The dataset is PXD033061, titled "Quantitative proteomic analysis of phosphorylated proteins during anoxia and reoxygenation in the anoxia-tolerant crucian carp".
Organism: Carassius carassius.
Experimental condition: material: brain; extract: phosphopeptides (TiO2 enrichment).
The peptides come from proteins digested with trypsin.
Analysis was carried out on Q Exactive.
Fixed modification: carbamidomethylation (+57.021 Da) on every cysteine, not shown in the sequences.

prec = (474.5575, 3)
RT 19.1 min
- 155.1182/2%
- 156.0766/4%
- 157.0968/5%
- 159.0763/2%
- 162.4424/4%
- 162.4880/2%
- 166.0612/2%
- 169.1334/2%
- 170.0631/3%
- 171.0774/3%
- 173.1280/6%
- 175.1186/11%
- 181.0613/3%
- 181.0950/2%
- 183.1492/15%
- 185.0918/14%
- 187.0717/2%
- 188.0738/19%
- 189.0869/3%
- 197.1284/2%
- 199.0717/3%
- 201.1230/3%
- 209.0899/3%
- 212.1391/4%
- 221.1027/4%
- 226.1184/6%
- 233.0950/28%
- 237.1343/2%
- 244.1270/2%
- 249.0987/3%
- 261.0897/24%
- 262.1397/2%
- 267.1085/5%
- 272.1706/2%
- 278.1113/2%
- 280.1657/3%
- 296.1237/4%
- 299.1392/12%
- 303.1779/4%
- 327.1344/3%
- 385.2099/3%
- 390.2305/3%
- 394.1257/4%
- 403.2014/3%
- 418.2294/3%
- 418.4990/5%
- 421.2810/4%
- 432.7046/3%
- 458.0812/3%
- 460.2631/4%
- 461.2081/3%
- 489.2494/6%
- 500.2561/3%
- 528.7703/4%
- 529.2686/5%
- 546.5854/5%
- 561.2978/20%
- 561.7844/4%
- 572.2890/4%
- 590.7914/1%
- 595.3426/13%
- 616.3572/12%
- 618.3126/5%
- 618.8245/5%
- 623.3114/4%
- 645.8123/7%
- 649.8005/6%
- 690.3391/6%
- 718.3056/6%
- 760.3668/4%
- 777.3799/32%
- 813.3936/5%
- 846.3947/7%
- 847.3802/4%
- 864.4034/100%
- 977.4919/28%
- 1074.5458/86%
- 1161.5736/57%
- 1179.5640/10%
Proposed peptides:
1. MESPISSEGNKDK (secure, 99%)
PTMs: none; Monoisotopic mass: 1420.6504 Da; Precursor error: +0.2 ppm; Explained intensity: 65%; Backbone bonds with an ion: 10 of 12; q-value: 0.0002; Measured neutral mass: 1420.651 Da
Peaks accounted for:
int SP-CO 157.0968
int EG-CO 159.0763
int IS-CO 173.1280
int SP 185.0918
int EG 187.0717
int IS 201.1230
a2 233.0950
y2-H2O 244.1270
b2 261.0897
y2 262.1397
int SPIS 385.2099
y3 390.2305
y8++ 432.7046
y9++ 489.2494
y10-H2O++ 528.7703
y10-NH3++ 529.2686
y5 561.2978
y11-H2O++ 572.2890
y12++ 645.8123
y6 690.3391
y7 777.3799
y8-H2O 846.3947
y8-NH3 847.3802
y8 864.4034
y9 977.4919
y10 1074.5458
y11 1161.5736